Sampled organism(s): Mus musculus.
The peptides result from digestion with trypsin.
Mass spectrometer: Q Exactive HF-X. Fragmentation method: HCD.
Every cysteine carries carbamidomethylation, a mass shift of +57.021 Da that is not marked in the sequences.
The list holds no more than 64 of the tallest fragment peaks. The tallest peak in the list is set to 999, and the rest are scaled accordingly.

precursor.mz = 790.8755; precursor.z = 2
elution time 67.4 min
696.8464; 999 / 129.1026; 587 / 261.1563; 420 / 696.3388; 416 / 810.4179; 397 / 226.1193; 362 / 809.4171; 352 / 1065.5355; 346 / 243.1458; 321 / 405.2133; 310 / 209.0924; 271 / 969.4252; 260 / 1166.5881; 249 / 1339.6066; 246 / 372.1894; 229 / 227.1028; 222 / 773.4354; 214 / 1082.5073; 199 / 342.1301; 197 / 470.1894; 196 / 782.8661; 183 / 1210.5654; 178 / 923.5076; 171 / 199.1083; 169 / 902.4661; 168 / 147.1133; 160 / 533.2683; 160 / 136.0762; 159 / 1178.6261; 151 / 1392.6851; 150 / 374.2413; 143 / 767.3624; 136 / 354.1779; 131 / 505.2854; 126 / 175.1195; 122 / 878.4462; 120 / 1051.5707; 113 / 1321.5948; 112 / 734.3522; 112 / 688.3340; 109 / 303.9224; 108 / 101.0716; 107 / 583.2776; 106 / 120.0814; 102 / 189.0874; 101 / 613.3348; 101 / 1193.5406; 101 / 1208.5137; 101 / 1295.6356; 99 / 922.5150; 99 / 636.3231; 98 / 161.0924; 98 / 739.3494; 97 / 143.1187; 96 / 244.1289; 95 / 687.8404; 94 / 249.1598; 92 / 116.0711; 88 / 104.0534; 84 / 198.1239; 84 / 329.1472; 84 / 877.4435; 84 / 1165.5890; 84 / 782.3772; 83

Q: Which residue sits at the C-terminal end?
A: R = arginine.

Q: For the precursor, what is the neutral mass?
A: The calculation (m/z − 1.00728) × 2 returns 1579.736 Da.

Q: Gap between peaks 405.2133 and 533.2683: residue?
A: Difference 128.0550, in line with glutamine (Q) (residue mass 128.0586).

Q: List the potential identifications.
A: STPEDQ[Deamidated]ILYQTER
Match confidence: 0.95
Other candidates: none

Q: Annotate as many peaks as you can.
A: imm. Q = 101.07, imm. Y = 136.08, a2 = 161.09, y1 = 175.12, b2 = 189.09, y3 = 405.21, y4 = 533.27, y11-H2O^2 = 687.84, y11-NH3^2 = 688.33, y5 = 696.34, y11^2 = 696.85, p-NH3^2 = 782.38, y6 = 809.42, y7 = 922.52, y8 = 1051.57, y9 = 1166.59, y10 = 1295.64, y11 = 1392.69